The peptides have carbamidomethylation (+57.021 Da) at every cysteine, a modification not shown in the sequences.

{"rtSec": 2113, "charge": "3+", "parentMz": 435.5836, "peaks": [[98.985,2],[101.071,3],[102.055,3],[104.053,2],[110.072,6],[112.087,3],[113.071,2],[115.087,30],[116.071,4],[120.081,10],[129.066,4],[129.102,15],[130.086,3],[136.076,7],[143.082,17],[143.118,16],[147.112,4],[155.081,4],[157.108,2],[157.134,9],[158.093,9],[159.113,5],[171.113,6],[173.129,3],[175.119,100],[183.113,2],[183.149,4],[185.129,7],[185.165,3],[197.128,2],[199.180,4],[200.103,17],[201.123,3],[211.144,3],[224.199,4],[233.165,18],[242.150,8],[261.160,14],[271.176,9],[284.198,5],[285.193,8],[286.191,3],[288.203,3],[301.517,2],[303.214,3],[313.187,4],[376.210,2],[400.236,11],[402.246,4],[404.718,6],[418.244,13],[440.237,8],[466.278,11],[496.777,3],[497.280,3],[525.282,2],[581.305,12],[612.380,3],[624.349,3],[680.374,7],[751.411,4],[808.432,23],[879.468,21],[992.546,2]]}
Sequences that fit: {"AAGLIAGAVDYKR": "99%"}
Modified residues: none
Elemental formula: C58H97N17O17
Precursor mass error: +3.2 ppm
Bonds covered: 11 of 12
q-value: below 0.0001
Observed mass: 1303.729 Da
Assignments: 101.071 internal AG-CO, 112.087 imm(R-NH3), 115.087 a2, 129.066 internal AG, 136.076 imm(Y), 143.082 b2, 143.118 internal GL-CO, 157.108 y1-H2O, 157.134 internal IA-CO, 158.093 y1-NH3, 171.113 internal GL, 175.119 y1, 185.129 internal IA, 200.103 b3, 242.150 internal AGL, 284.198 internal GLI, 285.193 a4, 286.191 y2-NH3, 303.214 y2, 313.187 b4, 376.210 y6++, 404.718 y7++, 440.237 y8++, 466.278 y3, 496.777 y9++, 497.280 y9++ 13C, 581.305 y4, 680.374 y5, 751.411 y6, 808.432 y7, 879.468 y8, 992.546 y9

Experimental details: Derived from Streptomyces peucetius subsp. caesius. Digestion: trypsin. Acquisition details: instrument Q Exactive HF, fragmentation HCD.